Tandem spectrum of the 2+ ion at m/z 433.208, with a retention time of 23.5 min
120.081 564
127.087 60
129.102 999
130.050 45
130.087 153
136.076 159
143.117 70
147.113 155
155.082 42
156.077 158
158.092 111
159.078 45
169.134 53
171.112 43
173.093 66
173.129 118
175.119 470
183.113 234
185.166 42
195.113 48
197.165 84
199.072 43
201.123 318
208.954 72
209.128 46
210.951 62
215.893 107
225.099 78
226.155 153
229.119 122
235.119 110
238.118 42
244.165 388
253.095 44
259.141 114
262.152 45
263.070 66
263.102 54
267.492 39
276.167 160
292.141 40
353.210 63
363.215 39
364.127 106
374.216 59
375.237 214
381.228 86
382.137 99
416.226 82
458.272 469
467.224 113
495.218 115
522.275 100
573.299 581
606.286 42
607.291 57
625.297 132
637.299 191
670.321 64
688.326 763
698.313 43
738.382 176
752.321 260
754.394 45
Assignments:
158.092: y1-NH3
175.119: y1
201.123: a2
229.119: b2
259.141: y2-NH3
276.167: y2
375.237: y3
458.272: y4-CH4SO
522.275: y4
573.299: y5-CH4SO
637.299: y5
688.326: y6-CH4SO
752.321: y6
Top candidate: LDDM[Oxidation]VTR [0.99]
Elemental formula: C34H60N10O14S | Monoisotopic mass: 864.4011 Da | Explained intensity: 40% | Backbone bonds with an ion: 6 of 6 | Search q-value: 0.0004 | Measured neutral mass: 864.401 Da

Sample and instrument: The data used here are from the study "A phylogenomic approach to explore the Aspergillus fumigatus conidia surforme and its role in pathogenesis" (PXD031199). The sample: material: conidial surface peptides (trypsin shaving); medium: potato dextrose agar. The peptides come from proteins digested with trypsin. MS used: Q Exactive HF.